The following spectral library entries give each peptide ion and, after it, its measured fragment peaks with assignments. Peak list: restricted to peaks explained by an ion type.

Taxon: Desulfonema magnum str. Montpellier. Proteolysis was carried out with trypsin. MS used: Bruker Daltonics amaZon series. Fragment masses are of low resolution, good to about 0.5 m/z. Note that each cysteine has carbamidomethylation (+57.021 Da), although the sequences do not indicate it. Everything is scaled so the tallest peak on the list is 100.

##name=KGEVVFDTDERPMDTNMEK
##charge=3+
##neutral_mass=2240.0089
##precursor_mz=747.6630
Peak m/z	Relative	annotation
561.1	9.5	b10(2+)
622.4	27.3	y5
625.8	100.0	y10(2+)
734.2	22.5	y12(2+)
742.1	22.5	precursor-H2O(3+)
775.5	17.1	b7
791.4	3.2	y13(2+)
859.6	3.1	b8-NH3
865.3	12.6	y14(2+)
914.2	20.3	y15(2+)
964.0	3.3	y16(2+)
983.8	2.7	b17(2+)
991.5	45.2	b9
1028.6	3.0	y17(2+)
1057.5	17.2	y18(2+)
1619.8	31.4	b14
Estimated probability: 0.99

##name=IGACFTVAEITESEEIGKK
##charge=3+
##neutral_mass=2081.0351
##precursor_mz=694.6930
Peak m/z	Relative	annotation
402.3	6.1	b4
558.2	8.9	y10-H2O(2+)
567.2	7.6	y10(2+)
582.4	4.7	b11(2+)
614.4	9.5	y16(3+)
638.1	13.8	y17(3+) or b12-H2O(2+)
667.7	9.6	y12(2+)
716.9	11.2	y13(2+)
749.5	5.0	b7
921.4	26.8	y16(2+)
1533.8	57.5	y14
1680.8	100.0	y15
1751.0	3.1	b16
1823.9	12.6	y16-NH3
1911.9	53.9	y17
1969.0	75.8	y18
Estimated probability: 0.99

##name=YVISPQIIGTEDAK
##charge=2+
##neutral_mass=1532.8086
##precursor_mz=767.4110
Peak m/z	Relative	annotation
462.3	37.4	y4
536.4	16.0	y10(2+)
560.4	19.5	b5
563.2	12.3	y5
620.4	65.5	y6
733.5	22.5	y7
801.7	12.9	b7
914.6	35.2	b8
957.6	23.3	y9-NH3
974.8	15.2	y9
1071.8	54.7	y10
1158.8	37.8	y11
1271.6	100.0	y12
Estimated probability: 0.99